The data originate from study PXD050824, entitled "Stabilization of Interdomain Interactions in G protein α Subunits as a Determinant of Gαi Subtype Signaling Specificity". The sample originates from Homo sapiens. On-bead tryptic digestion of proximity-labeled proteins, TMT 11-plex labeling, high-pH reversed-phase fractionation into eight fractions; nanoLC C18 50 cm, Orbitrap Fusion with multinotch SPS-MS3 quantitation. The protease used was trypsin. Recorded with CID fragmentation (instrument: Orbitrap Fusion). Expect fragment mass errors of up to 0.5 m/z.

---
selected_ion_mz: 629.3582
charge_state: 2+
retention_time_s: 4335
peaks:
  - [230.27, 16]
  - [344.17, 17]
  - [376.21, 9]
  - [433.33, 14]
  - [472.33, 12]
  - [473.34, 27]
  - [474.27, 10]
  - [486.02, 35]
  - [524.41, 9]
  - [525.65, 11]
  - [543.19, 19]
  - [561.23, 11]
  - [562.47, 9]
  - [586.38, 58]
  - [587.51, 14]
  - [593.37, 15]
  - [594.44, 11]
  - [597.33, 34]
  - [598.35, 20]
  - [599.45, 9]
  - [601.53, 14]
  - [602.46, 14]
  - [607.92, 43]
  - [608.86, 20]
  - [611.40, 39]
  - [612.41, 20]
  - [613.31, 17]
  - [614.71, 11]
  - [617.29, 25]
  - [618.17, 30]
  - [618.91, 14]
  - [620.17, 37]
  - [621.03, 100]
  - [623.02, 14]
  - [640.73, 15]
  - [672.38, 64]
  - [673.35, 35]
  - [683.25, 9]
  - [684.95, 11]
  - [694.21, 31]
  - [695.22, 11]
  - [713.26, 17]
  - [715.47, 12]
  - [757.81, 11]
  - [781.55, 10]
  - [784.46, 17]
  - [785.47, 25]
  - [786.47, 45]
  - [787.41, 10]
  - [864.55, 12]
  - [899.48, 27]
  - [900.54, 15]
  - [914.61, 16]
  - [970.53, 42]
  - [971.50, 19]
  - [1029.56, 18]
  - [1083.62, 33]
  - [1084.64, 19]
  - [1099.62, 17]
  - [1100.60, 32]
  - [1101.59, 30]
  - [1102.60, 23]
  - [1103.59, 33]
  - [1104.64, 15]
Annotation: 473.34: y4, 586.38: y5, 715.47: y6, 786.47: y7, 914.61: y8, 344.17: b1, 472.33: b2, 543.19: b3, 672.38: b4, 785.47: b5, 899.48: b6, 970.53: b7, 1083.62: b8, 620.17: parent-H2O++, 474.27: y4 M+1, 587.51: y5 M+1, 673.35: b4 M+1, 787.41: y7 M+1, 900.54: b6 M+1, 971.50: b7 M+1, 1084.64: b8 M+1
Candidates: {"(tmt)-NQAEINAIR": "99%"}
PTMs: a TMT 6/10/11-plex tag on the N-terminus
Matched intensity: 39%
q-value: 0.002
Source protein: Putative uncharacterized protein MYH16 (MYH16, Q9H6N6)
Protein positions: 432-440
Precursor neutral mass: 1256.702 Da